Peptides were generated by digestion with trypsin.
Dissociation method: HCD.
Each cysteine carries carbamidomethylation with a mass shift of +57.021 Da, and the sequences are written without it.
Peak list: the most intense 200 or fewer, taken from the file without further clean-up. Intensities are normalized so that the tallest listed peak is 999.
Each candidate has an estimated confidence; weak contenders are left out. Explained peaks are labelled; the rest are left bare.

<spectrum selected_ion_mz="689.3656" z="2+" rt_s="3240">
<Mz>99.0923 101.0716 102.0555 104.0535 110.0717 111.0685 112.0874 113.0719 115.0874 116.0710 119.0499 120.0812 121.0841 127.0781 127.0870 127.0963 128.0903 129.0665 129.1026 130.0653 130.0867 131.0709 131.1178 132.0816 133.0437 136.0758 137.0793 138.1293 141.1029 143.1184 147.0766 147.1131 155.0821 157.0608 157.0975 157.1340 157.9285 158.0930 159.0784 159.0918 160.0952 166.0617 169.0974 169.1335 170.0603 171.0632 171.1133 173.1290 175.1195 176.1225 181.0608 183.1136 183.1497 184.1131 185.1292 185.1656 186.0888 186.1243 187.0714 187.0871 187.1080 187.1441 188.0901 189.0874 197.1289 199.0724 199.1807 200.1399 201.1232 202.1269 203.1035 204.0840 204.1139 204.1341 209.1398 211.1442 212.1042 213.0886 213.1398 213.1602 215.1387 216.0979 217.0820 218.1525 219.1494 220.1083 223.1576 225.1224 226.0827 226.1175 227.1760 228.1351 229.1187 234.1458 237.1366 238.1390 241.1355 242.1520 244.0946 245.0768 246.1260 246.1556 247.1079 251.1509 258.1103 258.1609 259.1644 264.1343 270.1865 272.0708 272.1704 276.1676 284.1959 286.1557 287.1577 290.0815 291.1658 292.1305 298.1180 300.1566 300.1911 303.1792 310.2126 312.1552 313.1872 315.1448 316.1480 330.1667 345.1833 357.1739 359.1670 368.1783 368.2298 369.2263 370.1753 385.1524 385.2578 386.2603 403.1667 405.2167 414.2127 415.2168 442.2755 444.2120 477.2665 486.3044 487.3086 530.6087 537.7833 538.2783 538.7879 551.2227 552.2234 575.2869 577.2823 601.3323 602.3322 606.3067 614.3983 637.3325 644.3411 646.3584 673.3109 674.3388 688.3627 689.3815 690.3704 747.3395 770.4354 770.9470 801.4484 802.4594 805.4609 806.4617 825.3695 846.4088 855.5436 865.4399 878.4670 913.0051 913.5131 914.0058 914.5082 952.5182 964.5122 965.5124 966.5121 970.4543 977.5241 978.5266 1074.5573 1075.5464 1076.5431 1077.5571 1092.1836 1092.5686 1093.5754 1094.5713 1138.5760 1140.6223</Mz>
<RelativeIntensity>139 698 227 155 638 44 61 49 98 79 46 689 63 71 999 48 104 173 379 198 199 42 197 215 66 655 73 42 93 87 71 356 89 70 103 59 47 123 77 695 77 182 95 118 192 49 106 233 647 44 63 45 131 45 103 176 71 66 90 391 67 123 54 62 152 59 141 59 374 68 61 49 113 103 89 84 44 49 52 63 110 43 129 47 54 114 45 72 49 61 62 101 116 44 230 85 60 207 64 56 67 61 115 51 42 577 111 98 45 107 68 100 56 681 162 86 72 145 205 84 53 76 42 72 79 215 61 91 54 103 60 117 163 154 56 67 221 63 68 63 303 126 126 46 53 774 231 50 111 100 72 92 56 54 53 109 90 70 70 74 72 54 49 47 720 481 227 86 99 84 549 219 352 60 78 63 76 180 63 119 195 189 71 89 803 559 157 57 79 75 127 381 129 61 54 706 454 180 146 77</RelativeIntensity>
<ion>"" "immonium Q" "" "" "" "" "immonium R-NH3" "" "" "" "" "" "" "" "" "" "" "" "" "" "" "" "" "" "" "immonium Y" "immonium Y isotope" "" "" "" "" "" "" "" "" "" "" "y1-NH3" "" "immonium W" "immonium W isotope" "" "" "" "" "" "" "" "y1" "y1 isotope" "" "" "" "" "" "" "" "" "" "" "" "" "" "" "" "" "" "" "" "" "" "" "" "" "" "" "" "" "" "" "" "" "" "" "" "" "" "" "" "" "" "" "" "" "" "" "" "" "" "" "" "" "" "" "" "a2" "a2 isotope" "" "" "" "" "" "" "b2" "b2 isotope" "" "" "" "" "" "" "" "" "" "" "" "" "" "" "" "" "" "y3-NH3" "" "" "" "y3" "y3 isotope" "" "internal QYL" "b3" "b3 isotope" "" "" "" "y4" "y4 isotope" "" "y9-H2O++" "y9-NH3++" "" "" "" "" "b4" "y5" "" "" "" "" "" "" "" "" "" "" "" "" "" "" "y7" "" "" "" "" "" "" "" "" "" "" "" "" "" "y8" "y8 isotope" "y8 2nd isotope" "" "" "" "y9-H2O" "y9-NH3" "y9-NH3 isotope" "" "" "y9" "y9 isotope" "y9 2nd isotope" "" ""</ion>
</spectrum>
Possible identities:
1. VWQYLSDTPLR (high)
Mods: none; Theoretical neutral mass: 1376.7089 Da; Share of listed intensity explained: 36%; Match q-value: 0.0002; Neutral mass: 1376.717 Da; Order not shown by the fragments: V1-W2, L5-S6, P9-L10